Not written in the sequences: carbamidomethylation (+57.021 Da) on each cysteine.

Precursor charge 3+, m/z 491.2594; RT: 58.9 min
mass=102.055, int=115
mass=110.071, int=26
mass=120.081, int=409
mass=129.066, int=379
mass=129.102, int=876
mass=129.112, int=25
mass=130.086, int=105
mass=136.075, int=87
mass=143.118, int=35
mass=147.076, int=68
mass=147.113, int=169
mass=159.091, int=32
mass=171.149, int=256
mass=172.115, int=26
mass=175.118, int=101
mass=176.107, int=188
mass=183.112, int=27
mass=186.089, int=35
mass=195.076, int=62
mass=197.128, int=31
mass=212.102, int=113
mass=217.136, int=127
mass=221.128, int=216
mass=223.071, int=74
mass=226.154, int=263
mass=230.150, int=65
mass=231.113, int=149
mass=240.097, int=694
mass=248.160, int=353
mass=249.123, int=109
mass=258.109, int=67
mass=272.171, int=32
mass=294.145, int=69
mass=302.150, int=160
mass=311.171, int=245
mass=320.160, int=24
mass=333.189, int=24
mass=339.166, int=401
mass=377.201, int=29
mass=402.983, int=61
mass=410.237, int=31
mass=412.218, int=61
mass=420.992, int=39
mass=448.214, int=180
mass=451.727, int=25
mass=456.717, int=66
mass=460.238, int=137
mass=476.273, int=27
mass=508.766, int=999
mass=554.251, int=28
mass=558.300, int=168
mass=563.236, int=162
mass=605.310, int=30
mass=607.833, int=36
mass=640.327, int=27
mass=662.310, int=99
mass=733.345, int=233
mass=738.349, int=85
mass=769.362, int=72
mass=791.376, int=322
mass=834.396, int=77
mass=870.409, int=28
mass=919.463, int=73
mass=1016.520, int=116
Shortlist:
  EQVVPKGEEVETK - 99%
Modifications: none
Chemical formula: C63H106N16O24
Precursor mass error: -0.1 ppm
Matched intensity: 55%
Backbone bonds with an ion: 10 of 12
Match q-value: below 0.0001
Source protein: Large ribosomal subunit protein uL22 (TRIADDRAFT_37007, B3RI23)
Location: 155-167
Measured neutral mass: 1470.756 Da
Stretches of unproven order: E1-Q2, G7-E8
Marked peaks:
102.055  a1
129.102  y1-H2O
130.086  y1-NH3
147.113  y1
197.128  int VP
226.154  int PK
230.150  y2-H2O
240.097  b2-H2O
248.160  y2
258.109  b2
339.166  b3-H2O
377.201  y3
412.218  int PKGE
451.727  y8-NH3^2+
460.238  y8^2+
476.273  y4
508.766  y9^2+
558.300  y10^2+
605.310  y5
607.833  y11^2+
640.327  int PKGEEV
791.376  y7
919.463  y8
1016.520  y9
Looks chimeric with: FTAVDGSER (2+), giving y1 175.118, b2 249.123, b3 320.160, y4 448.214, y6 662.310, y7 733.345, y8 834.396

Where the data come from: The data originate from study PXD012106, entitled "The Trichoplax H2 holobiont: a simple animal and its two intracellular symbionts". The sample material stems from Trichoplax sp. H2. Conditions of this sample: material: whole animals. Cleaved with trypsin. Which instrument and fragmentation? Q Exactive and HCD.